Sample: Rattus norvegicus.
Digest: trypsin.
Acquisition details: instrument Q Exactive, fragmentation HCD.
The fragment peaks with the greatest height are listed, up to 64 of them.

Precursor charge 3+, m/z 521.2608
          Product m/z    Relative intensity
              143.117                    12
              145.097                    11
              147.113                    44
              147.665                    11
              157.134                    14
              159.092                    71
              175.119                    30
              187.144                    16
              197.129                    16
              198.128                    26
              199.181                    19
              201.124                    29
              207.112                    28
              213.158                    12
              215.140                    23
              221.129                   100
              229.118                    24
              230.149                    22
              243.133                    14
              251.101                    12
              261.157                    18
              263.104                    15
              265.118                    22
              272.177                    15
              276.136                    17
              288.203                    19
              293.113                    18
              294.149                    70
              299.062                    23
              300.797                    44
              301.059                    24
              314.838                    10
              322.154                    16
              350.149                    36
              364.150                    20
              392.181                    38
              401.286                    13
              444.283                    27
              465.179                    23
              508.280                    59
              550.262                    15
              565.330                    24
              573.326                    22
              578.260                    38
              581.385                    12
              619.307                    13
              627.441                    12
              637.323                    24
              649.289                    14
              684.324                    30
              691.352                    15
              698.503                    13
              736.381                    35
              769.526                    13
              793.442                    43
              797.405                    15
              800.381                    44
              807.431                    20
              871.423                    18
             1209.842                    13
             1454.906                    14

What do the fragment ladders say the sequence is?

The precursor at m/z 521.2608 with charge 3+ has a neutral mass of 1560.761 Da.

Starting from water plus a proton (19.018), the y series reads from the C-terminus:
y1 147.113: +128.095 = K
y2 294.149: +147.036 = M(+15.99)
y4 508.280: +214.131 = perhaps L/I + T (order unknown)
y5 637.323: +129.043 = E
y6 800.381: +163.058 = Y
y7 871.423: +71.042 = A
MH+ minus the last y ion: 690.34 = an unread stretch

Starting from a proton (1.007), the b series reads from the N-terminus:
b2 229.118: +228.111 = perhaps D + L/I, or E + V, or M + P (order unknown)
b3 392.181: +163.063 = Y
b4 578.260: +186.079 = W
b5 691.352: +113.092 = L/I

These singly charged ions give only part of the sequence: {228.111}YWLAYE{214.131}M[Oxidation]K. Each L may be isoleucine.

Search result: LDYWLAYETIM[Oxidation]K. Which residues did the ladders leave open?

- LD: calculated 228.111, observed 228.111
- TI: calculated 214.132, observed 214.131
Whole peptide: calculated 1560.753 Da, measured 1560.761.

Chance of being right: 99%
Peak annotations: {"y1": 147.113, "imm(W)": 159.092, "a2": 201.124, "b2": 229.118, "y2-CH4SO": 230.149, "y2-H2O": 276.136, "y2": 294.149, "AYE internal": 364.150, "b3": 392.181, "y4-CH4SO": 444.283, "DYW internal": 465.179, "y4": 508.280, "y5-CH4SO": 573.326, "b4": 578.260, "y5-H2O": 619.307, "y5": 637.323, "b5": 691.352, "y6": 800.381, "y7": 871.423}